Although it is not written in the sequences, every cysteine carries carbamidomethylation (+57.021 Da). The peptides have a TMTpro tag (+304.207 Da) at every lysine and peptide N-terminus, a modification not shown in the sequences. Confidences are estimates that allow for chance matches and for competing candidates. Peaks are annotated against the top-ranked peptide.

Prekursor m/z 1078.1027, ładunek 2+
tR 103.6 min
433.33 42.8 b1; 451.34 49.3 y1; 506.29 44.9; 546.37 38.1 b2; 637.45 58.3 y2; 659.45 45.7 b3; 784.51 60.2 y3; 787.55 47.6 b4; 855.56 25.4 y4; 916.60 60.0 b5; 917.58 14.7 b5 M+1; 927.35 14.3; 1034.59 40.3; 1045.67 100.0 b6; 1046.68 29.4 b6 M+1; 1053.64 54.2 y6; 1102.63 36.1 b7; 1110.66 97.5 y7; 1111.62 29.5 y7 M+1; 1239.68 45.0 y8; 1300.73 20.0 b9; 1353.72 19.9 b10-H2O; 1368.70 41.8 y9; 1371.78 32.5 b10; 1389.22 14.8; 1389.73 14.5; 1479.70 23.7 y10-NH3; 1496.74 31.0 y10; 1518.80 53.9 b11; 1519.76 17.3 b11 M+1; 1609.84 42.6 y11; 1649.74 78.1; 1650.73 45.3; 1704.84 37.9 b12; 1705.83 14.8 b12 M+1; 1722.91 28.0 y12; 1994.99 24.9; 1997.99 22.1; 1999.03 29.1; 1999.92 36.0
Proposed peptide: QILQEEGPTAFWK - firm
Elemental formula: C88[13C]14H157N19[15N]4O27
Calculated mass: 2154.1970 Da
From protein: Mitochondrial thiamine pyrophosphate carrier (SLC25A19, Q9HC21)
Position in protein: 68-80
Species: Homo sapiens
Measured neutral mass: 2154.191 Da
Residues the ladder does not order: P8-T9

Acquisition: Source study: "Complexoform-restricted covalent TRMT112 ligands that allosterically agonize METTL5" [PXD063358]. Sample source (organism): Homo sapiens. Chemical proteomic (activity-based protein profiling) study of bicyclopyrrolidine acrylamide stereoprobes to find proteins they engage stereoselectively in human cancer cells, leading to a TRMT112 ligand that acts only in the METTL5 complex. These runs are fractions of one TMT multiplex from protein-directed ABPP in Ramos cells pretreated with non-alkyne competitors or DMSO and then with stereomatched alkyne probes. Ramos cells treated with competitors (50 µM, 3 h) then alkyne probes (10 µM, 1 h); lysate click-conjugated to biotin-azide, streptavidin-enriched, on-bead trypsin digest, TMT labelled, fractionated; C18 nanoLC, Orbitrap MS3-based TMT quantification. Experimental condition: strain: Ramos; material: cells; extract: streptavidin enrichment of probe-labelled proteins (protein-directed ABPP); method: TMT multiplex, MS3, Orbitrap; multiplexed conditions: DMSO or competitors FWG-1A, FWG-1B, FWG-2A, FWG-2B (50 µM, 3 h) followed by alkyne probes FWG-3A, FWG-3B, FWG-4A, FWG-4B (10 µM, 1 h); fraction: 08. Enzymatic digestion was performed using trypsin. MS/MS fragmentation: CID. The fragment scans are low resolution (about ±0.5 m/z).